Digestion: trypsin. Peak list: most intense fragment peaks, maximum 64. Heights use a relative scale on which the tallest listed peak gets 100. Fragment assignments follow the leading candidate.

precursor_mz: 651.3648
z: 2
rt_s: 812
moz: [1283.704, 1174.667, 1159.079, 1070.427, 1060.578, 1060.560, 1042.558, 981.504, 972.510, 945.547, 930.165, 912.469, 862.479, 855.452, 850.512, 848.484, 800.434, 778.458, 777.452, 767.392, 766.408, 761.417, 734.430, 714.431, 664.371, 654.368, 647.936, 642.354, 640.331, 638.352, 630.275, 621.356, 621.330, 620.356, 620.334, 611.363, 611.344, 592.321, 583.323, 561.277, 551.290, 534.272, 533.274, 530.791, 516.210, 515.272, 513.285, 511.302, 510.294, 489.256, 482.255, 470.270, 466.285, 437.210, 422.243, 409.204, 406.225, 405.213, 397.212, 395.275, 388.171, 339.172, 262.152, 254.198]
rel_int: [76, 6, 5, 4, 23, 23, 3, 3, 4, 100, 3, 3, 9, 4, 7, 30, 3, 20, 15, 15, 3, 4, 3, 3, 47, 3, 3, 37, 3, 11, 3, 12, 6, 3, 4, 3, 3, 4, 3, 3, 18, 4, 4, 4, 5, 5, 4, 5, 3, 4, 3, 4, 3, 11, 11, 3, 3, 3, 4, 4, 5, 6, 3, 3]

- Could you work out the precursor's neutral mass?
  The neutral mass is 1300.715 Da, from (m/z − 1.00728) × 2.

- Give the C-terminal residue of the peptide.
  Lysine, symbol K.

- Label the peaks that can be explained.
  422.243 -> y3, 551.290 -> y4, 664.371 -> y5, 777.452 -> y6, 848.484 -> y7, 945.547 -> y8, 1060.560 -> y9, 530.791 -> y9 2+, 638.352 -> b6, 405.213 -> y3-NH3, 533.274 -> y4-H2O, 1042.558 -> y9-H2O, 339.172 -> b3-H2O, 437.210 -> b4-NH3, 620.334 -> b6-H2O, 621.330 -> b6-NH3, 862.479 -> b8-H2O, 642.354 -> precursor-H2O 2+, 397.212 -> internal-IDPA

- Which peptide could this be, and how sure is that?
  QIDPALLEQFK, probability 99%

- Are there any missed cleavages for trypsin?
  No site was missed.